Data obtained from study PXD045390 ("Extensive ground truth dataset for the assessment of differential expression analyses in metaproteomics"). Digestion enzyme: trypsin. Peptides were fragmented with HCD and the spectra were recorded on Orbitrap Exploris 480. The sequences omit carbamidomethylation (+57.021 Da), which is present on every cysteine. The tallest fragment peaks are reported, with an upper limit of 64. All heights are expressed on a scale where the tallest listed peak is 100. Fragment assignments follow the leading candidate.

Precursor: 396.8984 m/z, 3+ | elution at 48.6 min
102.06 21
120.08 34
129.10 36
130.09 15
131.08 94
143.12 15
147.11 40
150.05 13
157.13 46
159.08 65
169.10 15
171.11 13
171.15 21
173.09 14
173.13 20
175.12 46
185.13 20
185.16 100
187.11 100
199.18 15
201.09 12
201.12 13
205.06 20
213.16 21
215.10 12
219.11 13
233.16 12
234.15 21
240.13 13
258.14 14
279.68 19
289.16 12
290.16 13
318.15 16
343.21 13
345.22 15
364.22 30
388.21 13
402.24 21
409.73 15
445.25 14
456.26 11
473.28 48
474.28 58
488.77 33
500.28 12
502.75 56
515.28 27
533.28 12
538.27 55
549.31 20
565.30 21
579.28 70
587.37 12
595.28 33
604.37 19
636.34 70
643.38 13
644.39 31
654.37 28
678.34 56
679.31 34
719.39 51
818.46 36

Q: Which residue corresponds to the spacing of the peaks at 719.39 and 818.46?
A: Spacing 99.07 -> valine (V), residue mass 99.07.

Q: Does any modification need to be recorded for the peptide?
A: None to report.

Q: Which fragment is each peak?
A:
y1+ +K	147.11
y2+ +S	234.15
y5+ +KEL	604.37
y6+ +D	719.39
y7+ +V	818.46
y7++	409.73
y8++ +A	445.25
y9++ +S	488.77
b2+ +LV	213.16
y1-H2O+	129.10
y1-NH3+	130.09
a2+	185.16
imm E	102.06

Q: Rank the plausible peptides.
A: LVSAVDKELSK - 99%
Probably mixed in: M(+15.99)GLALNR, 2+, precursor 395.72. Ions: y1+ 175.12, b2+ 205.06, y2+ 289.16, b3+ 318.15, y3+ 402.24, y4+ 473.28, y6+ 643.38